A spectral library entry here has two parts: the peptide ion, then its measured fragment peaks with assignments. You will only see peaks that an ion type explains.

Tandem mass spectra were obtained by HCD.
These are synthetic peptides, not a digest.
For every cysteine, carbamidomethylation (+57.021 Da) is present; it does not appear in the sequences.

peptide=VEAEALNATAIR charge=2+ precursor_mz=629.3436
173.092 = 71 [int AT]
175.119 = 128 [y1+]
183.076 = 30 [int EA-H2O]
185.128 = 31 [int AL]
201.088 = 210 [int EA]
201.123 = 591 [a2+]
229.118 = 884 [b2+]
272.124 = 163 [int AEA]
288.204 = 56 [y2+]
299.171 = 29 [int ALN]
300.155 = 349 [b3+]
312.118 = 52 [int EAE-H2O]
330.129 = 68 [int EAE]
359.240 = 115 [y3+]
385.207 = 30 [int AEAL]
429.199 = 136 [b4+]
460.287 = 218 [y4+]
472.241 = 40 [a5+]
500.232 = 78 [b5+]
515.289 = 46 [y10++]
531.325 = 251 [y5+]
613.318 = 28 [b6+]
645.368 = 786 [y6+]
758.452 = 623 [y7+]
829.490 = 753 [y8+]
941.504 = 35 [y9-NH3+]
958.533 = 428 [y9+]
1029.569 = 1000 [y10+]
1140.603 = 35 [y11-H2O+]
1158.615 = 94 [y11+]
Confidence in the match: 99%

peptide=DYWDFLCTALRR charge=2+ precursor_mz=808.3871
112.087 = 40 [imm(R-NH3)]
120.081 = 22 [imm(F)]
136.075 = 26 [imm(Y)]
159.091 = 304 [imm(W)]
175.119 = 271 [y1+]
251.102 = 196 [a2+]
279.097 = 95 [b2+]
302.113 = 96 [int WD]
314.195 = 21 [y2-NH3+]
350.149 = 22 [int YW]
427.278 = 29 [y3-NH3+]
445.256 = 35 [y7++]
449.183 = 27 [int WDF]
465.178 = 57 [b3+]
498.313 = 44 [y4-NH3+]
515.342 = 22 [y4+]
518.789 = 982 [y8++]
567.790 = 20 [y9-NH3++]
576.301 = 68 [y9++]
580.202 = 106 [b4+]
599.364 = 67 [y5-NH3+]
616.388 = 31 [y5+]
660.834 = 29 [y10-NH3++]
669.338 = 108 [y10++]
727.269 = 58 [b5+]
742.363 = 39 [y11-NH3++]
750.873 = 1000 [y11++]
759.392 = 215 [y6-NH3+]
776.419 = 56 [y6+]
799.383 = 86 [prec-H2O++]
799.877 = 241 [prec-NH3++]
840.355 = 27 [b6+]
872.477 = 128 [y7-NH3+]
889.503 = 29 [y7+]
1019.548 = 101 [y8-NH3+]
1036.566 = 23 [y8+]
1134.572 = 150 [y9-NH3+]
1151.588 = 31 [y9+]
1320.644 = 30 [y10-NH3+]
1441.647 = 64 [b11+]
Confidence in the match: 99%